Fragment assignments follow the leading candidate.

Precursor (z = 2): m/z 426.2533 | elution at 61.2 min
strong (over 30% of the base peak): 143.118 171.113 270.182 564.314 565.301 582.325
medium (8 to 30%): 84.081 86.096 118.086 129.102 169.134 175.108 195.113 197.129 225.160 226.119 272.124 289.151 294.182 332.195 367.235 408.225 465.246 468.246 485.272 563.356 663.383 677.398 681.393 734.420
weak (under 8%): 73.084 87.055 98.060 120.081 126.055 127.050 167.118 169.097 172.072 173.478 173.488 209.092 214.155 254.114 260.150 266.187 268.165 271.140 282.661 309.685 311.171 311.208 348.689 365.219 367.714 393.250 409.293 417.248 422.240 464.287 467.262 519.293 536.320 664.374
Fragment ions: y1 at 118.09 | y2 at 175.11 | y3 at 289.15 | y5 at 485.27 | y6 at 582.33 | y7 at 681.39 | b2 at 171.11 | b3 at 270.18 | b4 at 367.24 | b5 at 464.29 | b6 at 563.36 | b7 at 677.40 | b8 at 734.42 | y3-18 at 271.14 | y3-17 at 272.12 | y5-17 at 468.25 | y6-17 at 565.30 | y7-17 at 664.37 | a2 at 143.12 | p-18^2 at 417.25 | internal PP-28 at 167.12 | internal VP-28 at 169.13 | internal NG at 172.07 | internal PP at 195.11 | internal VP at 197.13 | internal VPP at 294.18 | internal PVN at 311.17 | internal VVPP at 393.25 | internal PPVN at 408.23 | internal PPVNG at 465.25 | imm. N at 87.06
Leading candidate: AVVPPVNGV, 0.99
PTMs: none
Chemical formula: C39H66N10O11
Theoretical neutral mass: 850.4913 Da
Mass error: +0.9 ppm
Matched intensity: 72%
Backbone bonds with an ion: 7 of 8
Observed mass: 850.492 Da

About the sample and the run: Sample: Homo sapiens. The sample: run type: fraction series; strain: SK-N-MC expressing HLA-A*02:01; material: cells; health: Ewing sarcoma; treatment: interferon gamma; dose: 100 IU/mL; time: 24 h; extract: HLA class I peptides (bb7.2 immunoprecipitation); fraction: 5. There was no protease digestion in this experiment. Mass spectrometer Orbitrap Fusion, fragmentation HCD.